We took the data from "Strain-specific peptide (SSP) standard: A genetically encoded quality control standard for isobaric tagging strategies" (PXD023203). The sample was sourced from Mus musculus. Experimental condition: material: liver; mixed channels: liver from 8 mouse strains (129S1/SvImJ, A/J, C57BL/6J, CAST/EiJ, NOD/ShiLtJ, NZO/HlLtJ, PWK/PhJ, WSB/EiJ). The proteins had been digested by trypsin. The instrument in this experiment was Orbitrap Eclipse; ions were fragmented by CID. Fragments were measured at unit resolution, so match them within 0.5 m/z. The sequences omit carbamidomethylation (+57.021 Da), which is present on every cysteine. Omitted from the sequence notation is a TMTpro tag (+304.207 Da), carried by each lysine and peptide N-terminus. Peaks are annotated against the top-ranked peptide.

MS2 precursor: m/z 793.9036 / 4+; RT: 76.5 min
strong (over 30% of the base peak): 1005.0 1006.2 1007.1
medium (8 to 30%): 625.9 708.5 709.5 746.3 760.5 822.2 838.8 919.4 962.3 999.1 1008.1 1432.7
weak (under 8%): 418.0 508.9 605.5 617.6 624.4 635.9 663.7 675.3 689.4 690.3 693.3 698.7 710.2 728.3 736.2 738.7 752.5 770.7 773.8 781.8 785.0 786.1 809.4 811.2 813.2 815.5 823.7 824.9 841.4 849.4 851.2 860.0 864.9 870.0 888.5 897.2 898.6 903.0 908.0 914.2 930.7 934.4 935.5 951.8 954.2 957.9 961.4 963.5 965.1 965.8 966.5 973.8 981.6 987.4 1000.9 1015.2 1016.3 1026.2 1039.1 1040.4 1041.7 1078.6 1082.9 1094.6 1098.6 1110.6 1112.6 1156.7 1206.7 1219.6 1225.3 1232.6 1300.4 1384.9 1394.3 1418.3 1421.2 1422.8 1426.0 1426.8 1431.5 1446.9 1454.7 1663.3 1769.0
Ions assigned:
* 708.5 = y4+
* 966.5 = y6+ +EE
* 625.9 = y8++ +QR
* 898.6 = y13++
* 822.2 = y18+++
* 919.4 = y20+++ +YQ
* 962.3 = b13++
* 746.3 = y10-H2O++ or y10-NH3++
Possible identities:
1) LYQPEYQEVSTEEQREEISGK with a sodium ion in place of a proton (+21.982 Da) (unlocalised) (possible, 40%)
2) something unlisted (possible, 60%)